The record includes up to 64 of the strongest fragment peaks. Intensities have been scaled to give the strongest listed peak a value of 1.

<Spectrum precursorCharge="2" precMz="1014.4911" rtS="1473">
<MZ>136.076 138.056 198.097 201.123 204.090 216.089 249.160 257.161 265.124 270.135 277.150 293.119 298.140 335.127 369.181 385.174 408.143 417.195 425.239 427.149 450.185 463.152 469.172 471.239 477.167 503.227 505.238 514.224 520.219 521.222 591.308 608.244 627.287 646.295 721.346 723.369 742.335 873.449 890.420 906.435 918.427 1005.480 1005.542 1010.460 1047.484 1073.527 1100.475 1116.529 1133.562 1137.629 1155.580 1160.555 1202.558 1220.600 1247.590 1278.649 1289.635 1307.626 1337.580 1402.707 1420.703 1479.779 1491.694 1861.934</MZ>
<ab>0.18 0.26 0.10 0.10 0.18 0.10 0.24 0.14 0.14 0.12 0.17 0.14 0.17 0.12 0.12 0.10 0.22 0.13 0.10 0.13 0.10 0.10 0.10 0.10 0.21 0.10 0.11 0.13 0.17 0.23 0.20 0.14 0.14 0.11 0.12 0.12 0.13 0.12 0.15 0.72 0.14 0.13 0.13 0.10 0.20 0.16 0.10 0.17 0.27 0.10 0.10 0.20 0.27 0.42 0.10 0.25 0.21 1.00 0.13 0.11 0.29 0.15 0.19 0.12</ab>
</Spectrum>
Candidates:
1. LYEDSLSSQVRTQMELE (99%)
Mods: none
Elemental formula: C85H138N22O33S
From protein: Integral membrane protein 2C (ITM2C, Q9NQX7)
Position in protein: 99-115
Measured neutral mass: 2026.968 Da
Order not shown by the fragments: L1-Y2, E3-D4, T12-E17
Peak assignments: immonium Y at 136.076 | int(SL) at 201.123 | a2 at 249.160 | b2 at 277.150 | int(YED) at 408.143 | b4-H2O at 503.227 | b4 at 521.222 | b5 at 608.244 | b6 at 721.346 | y7 at 906.435 | y8 at 1005.480 | y9-NH3 at 1116.529 | y9 at 1133.562 | y10-H2O at 1202.558 | y10 at 1220.600 | b11 at 1278.649 | y11-H2O at 1289.635 | y11 at 1307.626 | y12-H2O at 1402.707 | y12 at 1420.703

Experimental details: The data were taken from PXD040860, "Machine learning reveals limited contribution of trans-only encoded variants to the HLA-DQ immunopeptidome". Species: Homo sapiens. Sample conditions: run type: fraction series; strain: IHW09013; material: HLA-homozygous B lymphoblastoid cells; medium: RPMI with 15% fetal bovine serum and sodium pyruvate; extract: HLA-DQ-bound peptides (SPVL3 antibody affinity eluate); fraction: RP-HPLC fraction 22. Data were acquired on peptides that had not been treated with a protease. The measurements were made on TripleTOF 5600.